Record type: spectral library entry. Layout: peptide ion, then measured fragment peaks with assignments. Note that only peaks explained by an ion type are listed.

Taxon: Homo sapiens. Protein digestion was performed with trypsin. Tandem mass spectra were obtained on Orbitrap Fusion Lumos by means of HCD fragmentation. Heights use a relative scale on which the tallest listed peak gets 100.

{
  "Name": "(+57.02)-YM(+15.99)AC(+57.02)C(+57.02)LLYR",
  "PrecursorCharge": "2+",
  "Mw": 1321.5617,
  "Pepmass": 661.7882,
  "MZ": [136.075,175.118,193.096,304.127,338.180,368.125,439.161,451.263,564.346,599.189,629.784,724.376,872.300,884.405,955.441,1038.476,1102.474],
  "abundance": [4,7,46,3,12,19,5,7,4,2,22,14,2,28,100,16,20],
  "annotation": ["immonium Y","y1+","a1+","b2-CH4SO+","y2+","b2+","b3+","y3+","y4+","b4+","precursor-CH4SO++","y5+","b6+","y6+","y7+","y8-CH4SO+","y8+"]
}
Probability correct: 0.85

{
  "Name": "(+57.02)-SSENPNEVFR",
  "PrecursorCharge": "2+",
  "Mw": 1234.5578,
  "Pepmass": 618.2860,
  "MZ": [117.065,120.080,175.118,214.081,217.080,232.091,322.186,361.135,381.200,421.254,475.176,532.282,761.390,875.433,1004.475,1091.499],
  "abundance": [15,8,13,15,7,17,11,10,9,9,9,16,100,42,50,8],
  "annotation": ["a1+","immonium F","y1+","b2-H2O+","internal SE","b2+","y2+","b3+","y6++","y3+","b4+","y4-H2O+","y6+","y7+","y8+","y9+"]
}
Probability correct: 0.85